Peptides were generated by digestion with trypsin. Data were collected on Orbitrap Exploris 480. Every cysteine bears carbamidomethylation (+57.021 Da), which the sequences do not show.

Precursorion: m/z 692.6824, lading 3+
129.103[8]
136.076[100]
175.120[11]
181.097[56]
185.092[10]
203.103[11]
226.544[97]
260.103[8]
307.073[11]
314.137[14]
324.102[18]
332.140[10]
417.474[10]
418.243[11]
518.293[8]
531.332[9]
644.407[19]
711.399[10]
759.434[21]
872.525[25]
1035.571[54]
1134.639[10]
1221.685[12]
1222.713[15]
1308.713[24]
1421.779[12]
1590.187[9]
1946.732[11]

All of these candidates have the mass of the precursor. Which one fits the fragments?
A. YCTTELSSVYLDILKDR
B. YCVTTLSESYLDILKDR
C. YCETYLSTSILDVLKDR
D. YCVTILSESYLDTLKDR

Choice A, YCTTELSSVYLDILKDR. b and y ions matched: 14 for A, 9 for B, 4 for C and 4 for D.

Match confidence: 99%
Matched peaks: immonium Y = 136.076, y8 = 1035.571, y7 = 872.525, y11 = 1308.713, y6 = 759.434, y5 = 644.407, b2 = 324.102, y12 = 1421.779, y10 = 1221.685, y1 = 175.120, internal-TT = 203.103, y3 = 418.243, internal-TT-H2O = 185.092, y9 = 1134.639, y12++ = 711.399, y4 = 531.332, y8++ = 518.293